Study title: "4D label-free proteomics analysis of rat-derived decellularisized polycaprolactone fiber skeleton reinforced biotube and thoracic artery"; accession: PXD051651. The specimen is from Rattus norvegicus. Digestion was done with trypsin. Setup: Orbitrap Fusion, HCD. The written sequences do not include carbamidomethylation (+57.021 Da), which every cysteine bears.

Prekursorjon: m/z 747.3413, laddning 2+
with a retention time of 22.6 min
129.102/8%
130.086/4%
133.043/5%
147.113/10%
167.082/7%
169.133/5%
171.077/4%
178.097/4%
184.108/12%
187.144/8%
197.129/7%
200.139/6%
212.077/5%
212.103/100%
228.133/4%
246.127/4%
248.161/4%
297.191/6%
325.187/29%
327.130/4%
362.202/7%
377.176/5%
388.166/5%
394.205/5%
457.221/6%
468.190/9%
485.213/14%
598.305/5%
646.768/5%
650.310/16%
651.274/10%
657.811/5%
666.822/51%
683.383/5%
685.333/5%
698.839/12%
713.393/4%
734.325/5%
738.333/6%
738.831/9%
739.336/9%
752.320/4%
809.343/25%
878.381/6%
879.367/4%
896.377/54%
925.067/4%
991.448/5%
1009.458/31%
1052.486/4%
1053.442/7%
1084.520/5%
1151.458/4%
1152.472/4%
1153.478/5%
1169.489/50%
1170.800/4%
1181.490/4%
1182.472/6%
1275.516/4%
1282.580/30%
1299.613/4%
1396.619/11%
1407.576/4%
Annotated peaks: 147.113 y1 +K | 248.161 y2 +T | 362.202 y3 +N | 651.274 y5 +CE | 752.320 y6 +T | 809.343 y7 +G | 896.377 y8 +S | 1009.458 y9 +L | 1169.489 y10 +C | 1282.580 y11 +I | 1396.619 y12 +N | 212.103 b2 +PN | 325.187 b3 +I | 485.213 b4 +C | 598.305 b5 +L | 685.333 b6 +S | 129.102 y1-18 | 130.086 y1-17 | 991.448 y9-18 | 1152.472 y10-17 | 468.190 b4-17 | 184.108 a2 | 297.191 a3 | 457.221 a4 | 738.333 precursor-18^2 | 738.831 precursor-17^2 | 200.139 internal NI-28 | 228.133 internal NI | 388.166 internal NIC | 133.043 C(cam) immonium | 739.336 precursor-17^2 iso1 | 1153.478 y10-17 iso1
Top candidate: PNICLSGTCENTK, 0.99
Mods: only the fixed ones
Formula: C59H100N18O23S2
Theoretical neutral mass: 1492.6650 Da
Bond coverage: 11 of 12
Termini: one end was not made by the enzyme